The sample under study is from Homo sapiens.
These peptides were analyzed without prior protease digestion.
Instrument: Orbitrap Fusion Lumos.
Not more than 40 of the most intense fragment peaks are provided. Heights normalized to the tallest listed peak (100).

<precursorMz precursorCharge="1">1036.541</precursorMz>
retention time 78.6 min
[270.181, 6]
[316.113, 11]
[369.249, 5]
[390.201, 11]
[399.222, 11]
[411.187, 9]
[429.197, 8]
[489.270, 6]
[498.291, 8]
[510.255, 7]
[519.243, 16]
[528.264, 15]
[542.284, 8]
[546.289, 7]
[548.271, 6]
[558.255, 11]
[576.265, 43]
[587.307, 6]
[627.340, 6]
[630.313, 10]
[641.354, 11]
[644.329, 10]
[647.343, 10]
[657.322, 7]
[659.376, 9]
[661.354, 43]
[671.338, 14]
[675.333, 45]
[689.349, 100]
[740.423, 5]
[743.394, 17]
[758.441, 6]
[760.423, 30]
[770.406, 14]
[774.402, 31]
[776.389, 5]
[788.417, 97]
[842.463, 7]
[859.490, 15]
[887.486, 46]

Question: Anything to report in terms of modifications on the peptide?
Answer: Modifications to report: none.

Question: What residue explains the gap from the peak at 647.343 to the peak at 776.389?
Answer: For a gap of 129.046, the match is glutamate (E), with residue mass 129.043.

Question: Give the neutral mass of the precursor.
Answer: Take the m/z, subtract 1.00728, multiply what remains by 1, and you get 1035.534 Da.

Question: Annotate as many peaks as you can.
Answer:
647.343: y6
776.389: y7 +E
390.201: b3 +FIE
519.243: b4 +E
576.265: b5 +G
689.349: b6 +I
788.417: b7 +V
887.486: b8 +V
558.255: b5-H2O
671.338: b6-H2O
770.406: b7-H2O
548.271: a5
661.354: a6
760.423: a7
859.490: a8
270.181: internal GIV
316.113: internal EEG
369.249: internal GIVV
399.222: internal EGIV
429.197: internal IEEG

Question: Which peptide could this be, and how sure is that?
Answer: {"FIEEGIVVM": 0.99}

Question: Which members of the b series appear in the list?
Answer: b3, b4, b5, b6, b7 and b8.